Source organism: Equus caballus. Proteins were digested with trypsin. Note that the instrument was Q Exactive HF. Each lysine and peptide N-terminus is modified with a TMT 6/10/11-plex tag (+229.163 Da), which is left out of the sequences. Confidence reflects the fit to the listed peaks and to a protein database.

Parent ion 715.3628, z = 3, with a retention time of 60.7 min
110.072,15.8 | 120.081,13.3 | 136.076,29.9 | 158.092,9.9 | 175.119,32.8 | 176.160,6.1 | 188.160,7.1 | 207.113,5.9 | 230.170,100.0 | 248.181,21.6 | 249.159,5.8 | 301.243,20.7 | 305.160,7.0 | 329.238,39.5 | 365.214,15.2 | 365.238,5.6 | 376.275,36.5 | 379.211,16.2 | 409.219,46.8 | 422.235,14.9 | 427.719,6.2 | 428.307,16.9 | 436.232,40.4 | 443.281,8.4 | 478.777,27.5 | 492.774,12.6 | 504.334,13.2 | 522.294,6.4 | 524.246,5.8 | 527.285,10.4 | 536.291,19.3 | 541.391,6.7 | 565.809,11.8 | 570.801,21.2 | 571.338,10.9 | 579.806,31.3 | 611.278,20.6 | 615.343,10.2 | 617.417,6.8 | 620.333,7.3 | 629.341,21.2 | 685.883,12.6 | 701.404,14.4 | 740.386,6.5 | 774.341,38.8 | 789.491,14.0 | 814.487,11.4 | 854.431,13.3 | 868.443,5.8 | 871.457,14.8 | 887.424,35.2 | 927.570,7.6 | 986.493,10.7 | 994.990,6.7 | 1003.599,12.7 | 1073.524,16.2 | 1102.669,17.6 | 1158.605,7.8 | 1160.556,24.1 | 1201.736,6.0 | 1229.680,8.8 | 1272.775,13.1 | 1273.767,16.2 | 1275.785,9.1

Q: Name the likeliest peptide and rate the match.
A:
  RNQENISSVLYSDSFR (prob. 0.99)

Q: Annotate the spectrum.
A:
- y1, 175.119
- y3, 409.219
- y4, 524.246
- y5, 611.278
- y6, 774.341
- y7, 887.424
- y8, 986.493
- y9, 1073.524
- y10, 1160.556
- b4(2+), 379.211
- b5, 871.457
- b5(2+), 436.232
- b6(2+), 492.774
- b7(2+), 536.291
- b8, 1158.605
- b8(2+), 579.806
- b9(2+), 629.341
- b10(2+), 685.883
- b13(2+), 868.443
- y1-NH3, 158.092
- y2-NH3, 305.160
- b4-NH3, 740.386
- b5-NH3, 854.431
- b5-NH3(2+), 427.719
- b7-H2O(2+), 527.285
- b8-H2O(2+), 570.801
- b9-H2O(2+), 620.333
- Imm-F, 120.081
- Imm-Y, 136.076
- cleaved tag, 230.170
Probably co-isolated: VVGSELIQK, 2+, precursor 715.95. Ions: y1 376.275, b2 428.307, y2 504.334, y3 617.417, b5 701.404, b6 814.487, b7 927.570, y7 1003.599, y8 1102.669